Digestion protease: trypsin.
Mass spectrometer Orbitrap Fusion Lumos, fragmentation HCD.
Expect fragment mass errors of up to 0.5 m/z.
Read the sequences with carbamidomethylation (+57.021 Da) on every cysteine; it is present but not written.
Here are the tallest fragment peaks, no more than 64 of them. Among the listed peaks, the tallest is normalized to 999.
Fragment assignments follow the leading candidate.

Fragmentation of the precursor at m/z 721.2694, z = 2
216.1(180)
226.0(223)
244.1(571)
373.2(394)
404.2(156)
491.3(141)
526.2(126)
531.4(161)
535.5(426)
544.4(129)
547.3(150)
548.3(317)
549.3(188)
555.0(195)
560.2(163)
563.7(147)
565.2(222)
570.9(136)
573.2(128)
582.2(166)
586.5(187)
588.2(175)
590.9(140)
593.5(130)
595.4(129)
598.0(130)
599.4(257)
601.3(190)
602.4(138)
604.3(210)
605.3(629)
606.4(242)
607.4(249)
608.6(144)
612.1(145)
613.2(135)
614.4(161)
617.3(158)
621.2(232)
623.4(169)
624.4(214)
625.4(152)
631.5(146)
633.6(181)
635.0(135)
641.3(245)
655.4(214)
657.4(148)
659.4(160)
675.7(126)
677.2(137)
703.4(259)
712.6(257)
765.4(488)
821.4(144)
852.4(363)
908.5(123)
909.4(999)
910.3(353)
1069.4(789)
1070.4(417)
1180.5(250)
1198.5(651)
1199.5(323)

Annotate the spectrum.
y10+ at 909.4, y11+ at 1069.4, y12+ at 1198.5, y7+ at 605.3, b2+ at 244.1, y8+ at 765.4, y11++ at 535.5, y11+ M+1 at 1070.4, b3+ at 373.2, y9+ at 852.4, y10+ M+1 at 910.3, y12+ M+1 at 1199.5, y6+ at 548.3, y12-H2O+ at 1180.5, y7+ M+1 at 606.4, b2-H2O+ at 226.0, a2+ at 216.1, y4+ at 404.2, y5+ at 491.3, b6+ at 677.2, b5-NH3+ at 573.2

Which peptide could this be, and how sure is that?
- NEECGSCGGSGAEK | 99%

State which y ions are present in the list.
y4, y5, y6, y7, y8, y9, y10, y11 and y12.

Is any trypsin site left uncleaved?
Missed sites: 0.

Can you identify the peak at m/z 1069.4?
m/z 1069.4 corresponds to y11+, i.e. the last 11 residues (CGSCGGSGAEK), charge 1+.